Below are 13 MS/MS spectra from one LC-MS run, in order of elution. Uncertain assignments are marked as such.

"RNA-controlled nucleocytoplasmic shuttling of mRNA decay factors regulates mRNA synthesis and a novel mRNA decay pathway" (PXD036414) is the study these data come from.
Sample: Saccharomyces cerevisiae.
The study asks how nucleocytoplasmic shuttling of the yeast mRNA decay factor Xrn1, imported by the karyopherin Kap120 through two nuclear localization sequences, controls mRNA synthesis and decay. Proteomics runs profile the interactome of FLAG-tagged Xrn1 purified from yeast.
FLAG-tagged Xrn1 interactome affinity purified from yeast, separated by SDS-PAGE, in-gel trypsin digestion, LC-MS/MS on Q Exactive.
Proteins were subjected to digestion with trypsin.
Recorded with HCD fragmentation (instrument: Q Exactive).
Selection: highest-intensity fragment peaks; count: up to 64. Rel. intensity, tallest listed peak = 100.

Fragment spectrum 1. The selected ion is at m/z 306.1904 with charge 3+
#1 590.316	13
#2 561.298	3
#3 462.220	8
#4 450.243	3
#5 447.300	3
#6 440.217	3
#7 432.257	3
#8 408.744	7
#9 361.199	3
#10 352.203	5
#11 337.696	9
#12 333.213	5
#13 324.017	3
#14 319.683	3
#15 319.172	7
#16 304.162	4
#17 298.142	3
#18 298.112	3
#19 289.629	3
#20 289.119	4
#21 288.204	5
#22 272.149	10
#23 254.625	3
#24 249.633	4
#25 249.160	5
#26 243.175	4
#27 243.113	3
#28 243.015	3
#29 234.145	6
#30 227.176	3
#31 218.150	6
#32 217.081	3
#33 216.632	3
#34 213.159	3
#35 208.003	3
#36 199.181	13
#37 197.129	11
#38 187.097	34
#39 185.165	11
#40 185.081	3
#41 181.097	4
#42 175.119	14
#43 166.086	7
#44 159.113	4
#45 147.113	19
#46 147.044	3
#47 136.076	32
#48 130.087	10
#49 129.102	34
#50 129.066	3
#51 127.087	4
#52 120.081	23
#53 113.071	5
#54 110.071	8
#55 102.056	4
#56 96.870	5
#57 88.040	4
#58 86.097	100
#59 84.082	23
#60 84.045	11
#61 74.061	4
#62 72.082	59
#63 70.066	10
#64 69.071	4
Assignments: 147.113 y1, 74.061 y1 2+, 218.150 y2, 462.220 y4, 590.316 y5, 352.203 y6 2+, 408.744 y7 2+, 213.159 b2, 129.102 y1-H2O, 130.087 y1-NH3, 185.165 a2, 72.082 Imm-V, 84.045 Imm-E-H2O, 84.082 Imm-K-NH3, 86.097 Imm-L/I, 88.040 Imm-D, 102.056 Imm-E
Peptide: VLIKDEAK picked at isotope +1 (near certain)
Modifications: none
Calculated mass: 914.5437 Da
Intensity explained: 52%
Protein: Protein phosphatase PP2A regulatory subunit A (TPD3, P31383)

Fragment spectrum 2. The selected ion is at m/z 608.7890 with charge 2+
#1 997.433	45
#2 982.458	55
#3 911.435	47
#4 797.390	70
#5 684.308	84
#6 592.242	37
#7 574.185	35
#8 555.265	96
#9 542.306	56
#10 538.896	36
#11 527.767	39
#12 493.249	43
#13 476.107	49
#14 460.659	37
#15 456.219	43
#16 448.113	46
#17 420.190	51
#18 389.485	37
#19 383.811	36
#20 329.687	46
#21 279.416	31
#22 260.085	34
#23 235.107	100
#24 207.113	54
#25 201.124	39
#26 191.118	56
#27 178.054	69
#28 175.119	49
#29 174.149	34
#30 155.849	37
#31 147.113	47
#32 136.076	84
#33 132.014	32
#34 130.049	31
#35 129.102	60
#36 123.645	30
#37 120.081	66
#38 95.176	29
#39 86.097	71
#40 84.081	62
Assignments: 175.119 y1, 555.265 y4, 684.308 y5, 797.390 y6, 911.435 y7, 456.219 y7 2+, 982.458 y8, 235.107 b2, 420.190 b4, 207.113 a2, 86.097 Imm-L/I, 136.076 Imm-Y
Peptide: YAANIEGH(+57.02)ER (toss-up); else YAANIEGHE(+57.02)R (long shot)
The site of the modification is ambiguous.

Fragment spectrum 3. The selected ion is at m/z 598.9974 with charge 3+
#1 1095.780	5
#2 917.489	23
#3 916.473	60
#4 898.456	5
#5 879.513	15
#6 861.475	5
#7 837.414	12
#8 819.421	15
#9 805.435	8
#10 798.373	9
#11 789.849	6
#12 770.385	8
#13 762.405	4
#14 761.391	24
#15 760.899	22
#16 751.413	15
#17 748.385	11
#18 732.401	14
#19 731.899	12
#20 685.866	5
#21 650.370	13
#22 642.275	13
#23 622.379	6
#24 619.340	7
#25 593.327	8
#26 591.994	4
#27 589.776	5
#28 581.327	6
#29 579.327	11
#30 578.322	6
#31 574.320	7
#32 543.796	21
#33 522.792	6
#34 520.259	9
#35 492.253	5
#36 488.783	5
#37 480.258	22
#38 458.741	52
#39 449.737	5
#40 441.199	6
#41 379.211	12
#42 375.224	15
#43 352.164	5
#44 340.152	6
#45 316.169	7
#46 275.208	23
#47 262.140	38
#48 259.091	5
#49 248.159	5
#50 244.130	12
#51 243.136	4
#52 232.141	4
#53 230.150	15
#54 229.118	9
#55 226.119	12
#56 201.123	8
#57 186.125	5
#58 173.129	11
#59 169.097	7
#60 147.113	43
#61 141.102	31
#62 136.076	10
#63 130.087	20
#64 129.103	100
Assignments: 147.113 y1, 275.208 y2, 619.340 y5, 748.385 y6, 819.421 y7, 916.473 y8, 458.741 y8 2+, 522.792 y9 2+, 731.899 y13 2+, 805.435 y14 2+, 650.370 b5, 751.413 b6, 879.513 b7, 488.783 b8 2+, 760.899 b13 2+, 129.103 y1-H2O, 130.087 y1-NH3, 898.456 y8-H2O, 449.737 y8-H2O 2+, 316.169 b2-NH3, 520.259 b4-NH3, 593.327 p-NH3 3+, 352.164 internal FGF, 642.275 internal PAETQD, 732.401 y13 2+ isotope
Peptide: K(+57.02)FGFITKPAETQDKK (toss-up); else (+57.02)-KFGFITKPAETQDKK (long shot)
The site of the modification is ambiguous.
Protein: 5'-3' exoribonuclease 1 (XRN1, P22147)

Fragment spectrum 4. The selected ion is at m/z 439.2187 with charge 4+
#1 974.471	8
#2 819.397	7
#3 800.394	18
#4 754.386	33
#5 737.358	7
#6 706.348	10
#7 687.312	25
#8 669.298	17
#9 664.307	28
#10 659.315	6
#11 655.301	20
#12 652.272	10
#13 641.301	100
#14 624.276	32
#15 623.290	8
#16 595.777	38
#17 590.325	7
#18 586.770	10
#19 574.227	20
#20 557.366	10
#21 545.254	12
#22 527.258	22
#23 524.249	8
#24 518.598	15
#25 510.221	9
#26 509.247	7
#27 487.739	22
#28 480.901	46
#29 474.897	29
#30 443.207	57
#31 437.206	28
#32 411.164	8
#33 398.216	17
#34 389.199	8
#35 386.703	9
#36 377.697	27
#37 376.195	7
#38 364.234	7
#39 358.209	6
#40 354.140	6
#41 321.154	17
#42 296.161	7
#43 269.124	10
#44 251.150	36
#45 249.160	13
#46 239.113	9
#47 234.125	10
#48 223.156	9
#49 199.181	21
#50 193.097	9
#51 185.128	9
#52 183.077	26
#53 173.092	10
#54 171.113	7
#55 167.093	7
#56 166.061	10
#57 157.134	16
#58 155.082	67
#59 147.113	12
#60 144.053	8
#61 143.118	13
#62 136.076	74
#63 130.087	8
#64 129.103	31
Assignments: 147.113 y1, 398.216 y3, 527.258 y4, 641.301 y5, 321.154 y5 2+, 754.386 y6, 377.697 y6 2+, 974.471 y8, 487.739 y8 2+, 545.254 y9 2+, 595.777 y10 2+, 664.307 y11 2+, 443.207 y11 3+, 480.901 y12 3+, 518.598 y13 3+, 389.199 y13 4+, 129.103 y1-H2O, 130.087 y1-NH3, 509.247 y4-H2O, 623.290 y5-H2O, 624.276 y5-NH3, 737.358 y6-NH3, 586.770 y10-H2O 2+, 655.301 y11-H2O 2+, 183.077 b2-H2O, 296.161 b3-H2O, 819.397 b8-H2O, 173.092 a2, 157.134 internal AL-CO, 185.128 internal AL, 223.156 internal LH-CO, 239.113 internal HT, 251.150 internal LH, 354.140 internal HTD, 364.234 internal LLH, 411.164 internal HTDG, 136.076 Imm-Y
Peptide: EALLHTDGYINEH(+57.02)GK (likely)

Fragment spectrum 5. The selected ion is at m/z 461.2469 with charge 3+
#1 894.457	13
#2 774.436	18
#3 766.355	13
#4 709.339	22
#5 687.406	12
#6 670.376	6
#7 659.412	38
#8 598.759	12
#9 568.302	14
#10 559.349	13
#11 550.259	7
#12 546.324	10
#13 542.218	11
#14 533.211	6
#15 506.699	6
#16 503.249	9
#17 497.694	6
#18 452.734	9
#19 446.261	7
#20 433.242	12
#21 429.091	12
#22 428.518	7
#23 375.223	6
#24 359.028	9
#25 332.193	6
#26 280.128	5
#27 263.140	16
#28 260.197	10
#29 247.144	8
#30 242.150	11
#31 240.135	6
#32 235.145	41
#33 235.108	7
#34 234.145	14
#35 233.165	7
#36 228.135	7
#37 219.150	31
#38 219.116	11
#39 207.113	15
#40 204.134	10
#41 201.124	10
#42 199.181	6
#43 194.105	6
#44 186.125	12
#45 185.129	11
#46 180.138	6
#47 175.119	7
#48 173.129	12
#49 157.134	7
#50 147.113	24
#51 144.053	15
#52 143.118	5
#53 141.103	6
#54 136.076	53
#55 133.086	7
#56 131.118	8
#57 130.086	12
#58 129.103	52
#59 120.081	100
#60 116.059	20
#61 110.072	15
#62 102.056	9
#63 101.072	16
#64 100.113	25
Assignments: 147.113 y1, 204.134 y2, 709.339 y6, 894.457 y7, 568.302 y9 2+, 247.144 b2, 129.103 y1-H2O, 130.086 y1-NH3, 186.125 y2-H2O, 503.249 y8-NH3 2+, 219.150 a2, 101.072 Imm-Q, 120.081 Imm-F, 136.076 Imm-Y
Peptide: VFLQK(+57.02)PYNMGK (toss-up); else VFLQKPYNM(+57.02)GK (long shot)
The site of the modification is ambiguous.

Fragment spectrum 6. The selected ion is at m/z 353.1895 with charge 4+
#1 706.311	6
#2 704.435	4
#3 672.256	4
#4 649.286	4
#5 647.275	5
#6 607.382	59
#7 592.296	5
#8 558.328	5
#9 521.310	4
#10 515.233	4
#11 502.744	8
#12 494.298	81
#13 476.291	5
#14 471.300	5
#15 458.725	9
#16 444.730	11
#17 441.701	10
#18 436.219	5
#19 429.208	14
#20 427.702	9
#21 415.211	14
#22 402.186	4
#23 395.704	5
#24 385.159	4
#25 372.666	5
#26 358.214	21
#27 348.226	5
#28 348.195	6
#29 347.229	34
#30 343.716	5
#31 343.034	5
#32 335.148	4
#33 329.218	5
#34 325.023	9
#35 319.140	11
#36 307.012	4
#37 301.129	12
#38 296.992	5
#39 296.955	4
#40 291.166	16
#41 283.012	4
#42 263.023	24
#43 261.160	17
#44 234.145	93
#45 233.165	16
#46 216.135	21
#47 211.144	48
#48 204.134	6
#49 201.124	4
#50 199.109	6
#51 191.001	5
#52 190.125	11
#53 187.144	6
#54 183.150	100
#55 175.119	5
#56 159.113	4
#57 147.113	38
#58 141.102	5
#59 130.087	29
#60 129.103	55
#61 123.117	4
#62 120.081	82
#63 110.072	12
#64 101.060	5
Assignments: 147.113 y1, 234.145 y2, 347.229 y3, 494.298 y4, 607.382 y5, 704.435 y6, 706.311 b5, 402.186 b6 2+, 458.725 b7 2+, 129.103 y1-H2O, 130.087 y1-NH3, 216.135 y2-H2O, 329.218 y3-H2O, 476.291 y4-H2O, 343.716 y6-H2O 2+, 183.150 internal PL-CO, 201.124 internal LS, 211.144 internal PL, 233.165 internal LF-CO, 261.160 internal LF, 348.195 internal FLS, 358.214 internal PLF, 471.300 internal PLFL, 558.328 internal PLFLS, 110.072 Imm-H, 120.081 Imm-F
Peptide: (+57.02)-NM(+15.99)HLHPLFLSK (toss-up); else NM(+15.99)H(+57.02)LHPLFLSK (long shot); else NM(+15.99)HLH(+57.02)PLFLSK (long shot)
The site of the modification is ambiguous.

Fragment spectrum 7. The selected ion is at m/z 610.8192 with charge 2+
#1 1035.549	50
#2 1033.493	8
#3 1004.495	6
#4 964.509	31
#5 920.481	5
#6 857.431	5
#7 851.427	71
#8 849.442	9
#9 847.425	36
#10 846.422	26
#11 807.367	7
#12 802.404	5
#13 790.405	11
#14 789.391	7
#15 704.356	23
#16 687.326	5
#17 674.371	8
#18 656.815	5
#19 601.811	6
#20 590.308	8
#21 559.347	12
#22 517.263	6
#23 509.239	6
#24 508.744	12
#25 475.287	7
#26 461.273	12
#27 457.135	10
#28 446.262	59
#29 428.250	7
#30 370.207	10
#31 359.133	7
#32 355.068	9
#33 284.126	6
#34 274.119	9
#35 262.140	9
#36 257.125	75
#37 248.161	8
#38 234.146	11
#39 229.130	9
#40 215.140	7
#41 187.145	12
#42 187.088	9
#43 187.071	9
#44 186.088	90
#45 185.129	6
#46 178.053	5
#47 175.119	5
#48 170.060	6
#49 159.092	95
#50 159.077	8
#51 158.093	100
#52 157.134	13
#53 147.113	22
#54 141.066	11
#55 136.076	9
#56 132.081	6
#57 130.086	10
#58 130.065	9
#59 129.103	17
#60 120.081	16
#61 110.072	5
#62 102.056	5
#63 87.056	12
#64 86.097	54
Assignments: 147.113 y1, 234.146 y2, 461.273 y4, 704.356 y6, 851.427 y7, 964.509 y8, 1035.549 y9, 186.088 b2, 257.125 b3, 370.207 b4, 129.103 y1-H2O, 130.086 y1-NH3, 687.326 y6-NH3, 87.056 a1, 158.093 a2, 229.130 a3, 601.811 p-H2O 2+, 157.134 internal AI-CO, 185.129 internal AI, 86.097 Imm-L/I, 102.056 Imm-E, 120.081 Imm-F
Peptide: (+57.02)-GAAIFNENLSK (likely)

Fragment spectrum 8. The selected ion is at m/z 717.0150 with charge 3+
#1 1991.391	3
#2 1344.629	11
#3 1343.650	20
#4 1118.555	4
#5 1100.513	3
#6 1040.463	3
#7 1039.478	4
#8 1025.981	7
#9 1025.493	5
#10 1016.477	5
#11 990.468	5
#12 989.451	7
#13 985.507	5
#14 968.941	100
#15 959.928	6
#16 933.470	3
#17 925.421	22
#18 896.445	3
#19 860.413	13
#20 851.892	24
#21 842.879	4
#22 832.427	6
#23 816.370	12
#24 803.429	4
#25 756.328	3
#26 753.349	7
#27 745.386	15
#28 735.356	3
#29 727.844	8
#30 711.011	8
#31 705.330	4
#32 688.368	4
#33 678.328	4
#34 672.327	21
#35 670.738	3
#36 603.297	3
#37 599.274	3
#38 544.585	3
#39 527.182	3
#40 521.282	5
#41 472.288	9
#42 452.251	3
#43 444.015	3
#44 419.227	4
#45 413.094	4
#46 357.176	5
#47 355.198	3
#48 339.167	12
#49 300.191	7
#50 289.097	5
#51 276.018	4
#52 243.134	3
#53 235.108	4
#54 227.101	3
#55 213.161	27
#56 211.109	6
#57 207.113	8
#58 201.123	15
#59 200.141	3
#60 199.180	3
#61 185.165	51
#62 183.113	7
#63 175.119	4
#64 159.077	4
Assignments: 175.119 y1, 472.288 y4, 688.368 y6, 745.386 y7, 860.413 y8, 989.451 y9, 1343.650 y12, 672.327 y12 2+, 816.370 y14 2+, 851.892 y15 2+, 925.421 y16 2+, 968.941 y17 2+, 1025.493 y18 2+, 213.161 b2, 300.191 b3, 678.328 b6, 1100.513 y10-NH3, 727.844 y13-NH3 2+, 842.879 y15-H2O 2+, 959.928 y17-H2O 2+, 1016.477 y18-H2O 2+, 185.165 a2, 711.011 p-H2O 3+, 183.113 internal LS-H2O, 201.123 internal LS, 207.113 internal SF-CO, 227.101 internal PE, 235.108 internal SF, 289.097 internal C(+57.02)Q, 355.198 internal PEK, 419.227 internal LSFA
Peptide: VLSFAC(+57.02)QPEKEN(+0.98)GSESPLR (near certain)
Modifications: carbamidomethylation on C6 and deamidation on N12
Calculated mass: 2148.0157 Da
Intensity explained: 74%
Protein: Nucleolar complex protein 2 (NOC2, P39744)

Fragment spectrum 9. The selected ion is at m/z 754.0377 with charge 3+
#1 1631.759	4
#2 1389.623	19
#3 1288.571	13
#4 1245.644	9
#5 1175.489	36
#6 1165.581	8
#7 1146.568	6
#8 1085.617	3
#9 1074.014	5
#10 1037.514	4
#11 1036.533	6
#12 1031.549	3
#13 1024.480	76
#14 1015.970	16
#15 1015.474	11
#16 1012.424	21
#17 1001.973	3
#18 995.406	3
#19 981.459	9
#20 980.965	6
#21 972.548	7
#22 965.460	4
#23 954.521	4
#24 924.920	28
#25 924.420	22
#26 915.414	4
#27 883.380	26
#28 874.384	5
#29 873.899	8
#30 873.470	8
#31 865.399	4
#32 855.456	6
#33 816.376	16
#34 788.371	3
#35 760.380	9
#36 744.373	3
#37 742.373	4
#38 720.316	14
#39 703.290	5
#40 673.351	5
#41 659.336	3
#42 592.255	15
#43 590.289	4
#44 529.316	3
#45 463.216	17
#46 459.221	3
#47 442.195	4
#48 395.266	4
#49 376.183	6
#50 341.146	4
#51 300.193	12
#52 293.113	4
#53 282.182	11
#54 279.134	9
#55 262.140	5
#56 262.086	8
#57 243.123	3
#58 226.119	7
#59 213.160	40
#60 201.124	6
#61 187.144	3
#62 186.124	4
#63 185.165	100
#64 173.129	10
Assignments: 262.140 y2, 376.183 y3, 463.216 y4, 592.255 y5, 720.316 y6, 883.380 y7, 442.195 y7 2+, 1012.424 y8, 1175.489 y9, 1288.571 y10, 1389.623 y11, 1631.759 y13, 816.376 y13 2+, 873.899 y14 2+, 924.420 y15 2+, 980.965 y16 2+, 1024.480 y17 2+, 1074.014 y18 2+, 213.160 b2, 300.193 b3, 1085.617 b10, 703.290 y6-NH3, 995.406 y8-NH3, 915.414 y15-H2O 2+, 1015.474 y17-H2O 2+, 1015.970 y17-NH3 2+, 282.182 b3-H2O, 395.266 b4-H2O, 954.521 b9-H2O, 185.165 a2, 173.129 internal SL-CO, 201.124 internal SL, 293.113 internal YE, 459.221 internal TDGK(+57.02), 924.920 y15 2+ isotope, 981.459 y16 2+ isotope
Peptide: LVSLTDGK(+57.02)TIYEYQESNDK (likely)

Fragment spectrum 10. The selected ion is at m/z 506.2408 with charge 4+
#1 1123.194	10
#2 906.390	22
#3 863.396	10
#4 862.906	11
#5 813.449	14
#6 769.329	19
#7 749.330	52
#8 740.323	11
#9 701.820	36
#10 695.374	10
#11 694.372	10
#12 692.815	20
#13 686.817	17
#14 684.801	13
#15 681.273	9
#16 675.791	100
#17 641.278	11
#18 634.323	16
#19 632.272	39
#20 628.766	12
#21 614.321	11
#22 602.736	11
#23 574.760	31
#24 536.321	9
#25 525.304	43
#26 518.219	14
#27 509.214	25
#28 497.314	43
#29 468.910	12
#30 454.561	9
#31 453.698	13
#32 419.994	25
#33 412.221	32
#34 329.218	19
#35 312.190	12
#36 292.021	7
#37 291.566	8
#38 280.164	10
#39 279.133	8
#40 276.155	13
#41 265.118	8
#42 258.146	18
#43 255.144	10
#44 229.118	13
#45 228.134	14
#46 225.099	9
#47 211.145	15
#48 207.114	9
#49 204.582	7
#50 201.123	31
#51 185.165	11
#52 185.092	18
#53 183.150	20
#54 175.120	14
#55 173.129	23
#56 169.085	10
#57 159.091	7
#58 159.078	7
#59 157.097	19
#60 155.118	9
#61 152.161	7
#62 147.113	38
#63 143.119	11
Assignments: 147.113 y1, 276.155 y2, 769.329 y6, 906.390 y7, 453.698 y7 2+, 518.219 y8 2+, 574.760 y9 2+, 632.272 y10 2+, 675.791 y11 2+, 749.330 y12 2+, 185.092 b2, 412.221 b5, 525.304 b6, 258.146 y2-H2O, 509.214 y8-H2O 2+, 740.323 y12-H2O 2+, 280.164 b3-H2O, 157.097 a2, 183.150 internal PL-CO, 201.123 internal DI-CO, 211.145 internal PL, 228.134 internal LGG, 229.118 internal DI
Peptide: SPLGGIFSDIEHN(-17.03)HC(+57.02)VEK (likely)

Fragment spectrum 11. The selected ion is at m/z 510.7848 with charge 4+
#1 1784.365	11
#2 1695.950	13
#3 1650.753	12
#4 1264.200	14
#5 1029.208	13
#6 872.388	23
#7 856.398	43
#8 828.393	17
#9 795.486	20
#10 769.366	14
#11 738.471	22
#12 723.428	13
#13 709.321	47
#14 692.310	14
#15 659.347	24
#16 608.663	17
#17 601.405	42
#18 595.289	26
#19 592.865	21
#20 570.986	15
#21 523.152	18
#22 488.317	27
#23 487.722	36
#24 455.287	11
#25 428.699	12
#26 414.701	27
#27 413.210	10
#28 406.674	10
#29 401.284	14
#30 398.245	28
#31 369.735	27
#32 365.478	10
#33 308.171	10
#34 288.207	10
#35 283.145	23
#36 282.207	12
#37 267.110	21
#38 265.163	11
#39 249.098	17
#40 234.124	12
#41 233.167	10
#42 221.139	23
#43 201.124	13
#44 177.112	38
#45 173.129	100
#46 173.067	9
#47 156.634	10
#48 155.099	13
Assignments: 288.207 y2, 401.284 y3, 488.317 y4, 601.405 y5, 795.486 y6, 398.245 y6 2+, 592.865 y9 2+, 723.428 y11 2+, 570.986 y13 3+, 201.124 b2, 595.289 b5, 709.321 b6, 856.398 b7, 428.699 b7 2+, 692.310 b6-NH3, 173.129 a2, 249.098 internal EH-H2O, 267.110 internal EH, 308.171 internal LH(+57.02)
Peptide: SLEHQNFYLLH(+57.02)LSLLR (likely)

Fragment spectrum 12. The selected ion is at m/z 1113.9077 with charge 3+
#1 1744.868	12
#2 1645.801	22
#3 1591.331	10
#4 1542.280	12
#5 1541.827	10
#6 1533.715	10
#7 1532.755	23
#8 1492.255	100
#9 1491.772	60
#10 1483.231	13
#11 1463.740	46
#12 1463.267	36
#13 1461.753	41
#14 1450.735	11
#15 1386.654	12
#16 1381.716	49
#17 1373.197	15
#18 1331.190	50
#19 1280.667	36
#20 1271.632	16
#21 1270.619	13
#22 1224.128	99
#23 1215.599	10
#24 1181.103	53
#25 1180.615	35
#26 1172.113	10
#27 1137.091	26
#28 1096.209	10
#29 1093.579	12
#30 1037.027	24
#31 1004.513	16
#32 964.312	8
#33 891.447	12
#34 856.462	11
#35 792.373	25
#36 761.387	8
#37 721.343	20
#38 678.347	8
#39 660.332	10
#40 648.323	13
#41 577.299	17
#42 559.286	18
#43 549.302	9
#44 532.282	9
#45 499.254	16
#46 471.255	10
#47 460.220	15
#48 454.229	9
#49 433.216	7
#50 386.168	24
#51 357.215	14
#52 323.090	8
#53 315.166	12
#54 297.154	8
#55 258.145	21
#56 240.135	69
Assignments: 721.343 y7, 792.373 y8, 891.447 y9, 1004.513 y10, 1270.619 y12, 1645.801 y15, 1744.868 y16, 1037.027 y19 2+, 1093.579 y20 2+, 1137.091 y21 2+, 1180.615 y22 2+, 1224.128 y23 2+, 1280.667 y24 2+, 1331.190 y25 2+, 1381.716 y26 2+, 1463.267 y27 2+, 1491.772 y28 2+, 258.145 b3, 357.215 b4, 577.299 b6, 678.347 b7, 1172.113 y22-NH3 2+, 1215.599 y23-NH3 2+, 1373.197 y26-NH3 2+, 1483.231 y28-NH3 2+, 1532.755 y29-NH3 2+, 240.135 b3-H2O, 559.286 b6-H2O, 660.332 b7-H2O, 761.387 b8-H2O, 549.302 a6, 1271.632 y12 isotope
Peptide: GTVVGYTTLSSSLSIQVLFDHEIVAGNNFGGR picked at isotope +1 (near certain)
Modifications: none
Calculated mass: 3337.6943 Da
Intensity explained: 64%
Protein: 5'-3' exoribonuclease 1 (XRN1, P22147)

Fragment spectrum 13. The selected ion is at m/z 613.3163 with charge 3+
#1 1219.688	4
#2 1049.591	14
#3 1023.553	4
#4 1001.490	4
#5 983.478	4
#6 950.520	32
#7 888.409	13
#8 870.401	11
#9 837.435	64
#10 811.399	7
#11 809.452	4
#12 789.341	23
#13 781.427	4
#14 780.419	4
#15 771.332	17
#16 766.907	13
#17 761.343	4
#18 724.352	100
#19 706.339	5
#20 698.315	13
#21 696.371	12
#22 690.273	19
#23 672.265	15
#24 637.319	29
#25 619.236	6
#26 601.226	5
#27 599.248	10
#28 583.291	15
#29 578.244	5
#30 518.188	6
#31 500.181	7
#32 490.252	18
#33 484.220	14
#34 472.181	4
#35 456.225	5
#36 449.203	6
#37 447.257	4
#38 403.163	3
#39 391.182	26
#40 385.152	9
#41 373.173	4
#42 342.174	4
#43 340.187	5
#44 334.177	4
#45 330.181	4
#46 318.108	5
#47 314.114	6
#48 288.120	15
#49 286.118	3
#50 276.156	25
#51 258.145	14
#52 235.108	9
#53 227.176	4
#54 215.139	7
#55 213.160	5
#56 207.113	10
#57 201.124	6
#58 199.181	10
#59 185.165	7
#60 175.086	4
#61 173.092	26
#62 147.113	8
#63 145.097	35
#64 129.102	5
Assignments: 147.113 y1, 276.156 y2, 391.182 y3, 490.252 y4, 637.319 y5, 724.352 y6, 837.435 y7, 950.520 y8, 1049.591 y9, 1219.688 y11, 173.092 b2, 288.120 b3, 619.236 b5, 690.273 b6, 789.341 b7, 888.409 b8, 1001.490 b9, 129.102 y1-H2O, 258.145 y2-H2O, 373.173 y3-H2O, 706.339 y6-H2O, 766.907 y13-H2O 2+, 472.181 b4-H2O, 601.226 b5-H2O, 672.265 b6-H2O, 771.332 b7-H2O, 870.401 b8-H2O, 983.478 b9-H2O, 145.097 a2, 761.343 a7, 185.165 internal VL-CO, 199.181 internal LI-CO, 201.124 internal IS, 207.113 internal SF-CO, 213.160 internal VL, 227.176 internal LI, 235.108 internal SF, 318.108 internal DW(+15.99), 334.177 internal SFV, 385.152 internal W(+15.99)EA-H2O, 403.163 internal W(+15.99)EA, 447.257 internal ISFV, 449.203 internal SFVD, 518.188 internal ADW(+15.99)E
Peptide: TADW(+15.99)EAVVLISFVDEK (likely)